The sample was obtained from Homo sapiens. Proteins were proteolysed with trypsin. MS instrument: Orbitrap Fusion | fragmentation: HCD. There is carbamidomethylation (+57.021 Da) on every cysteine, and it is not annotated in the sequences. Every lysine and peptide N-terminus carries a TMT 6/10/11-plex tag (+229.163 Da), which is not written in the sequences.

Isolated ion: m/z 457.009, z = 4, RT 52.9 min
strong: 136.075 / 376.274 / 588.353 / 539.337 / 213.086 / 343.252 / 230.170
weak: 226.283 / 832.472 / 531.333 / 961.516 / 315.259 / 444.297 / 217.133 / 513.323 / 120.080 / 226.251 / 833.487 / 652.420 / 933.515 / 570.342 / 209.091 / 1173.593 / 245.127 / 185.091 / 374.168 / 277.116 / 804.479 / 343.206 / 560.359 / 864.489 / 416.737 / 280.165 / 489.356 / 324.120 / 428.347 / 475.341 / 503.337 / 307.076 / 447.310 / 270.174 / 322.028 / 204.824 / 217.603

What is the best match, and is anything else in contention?
  ITSGPFEPDLYK | 0.99

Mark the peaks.
120.080 imm F; 136.075 imm Y; 185.091 int PD-CO; 213.086 int PD; 217.133 int PF-CO; 230.170 intact tag; 245.127 int PF; 270.174 y2²⁺; 277.116 int FE; 315.259 a1; 343.252 b1; 374.168 int PFE; 376.274 y1; 444.297 b2; 503.337 a3; 513.323 b3-H2O; 531.333 b3; 539.337 y2; 560.359 a4; 570.342 b4-H2O; 588.353 b4; 652.420 y3; 804.479 a6; 832.472 b6; 933.515 a7; 961.516 b7; 1173.593 b9

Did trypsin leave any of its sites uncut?
It has none.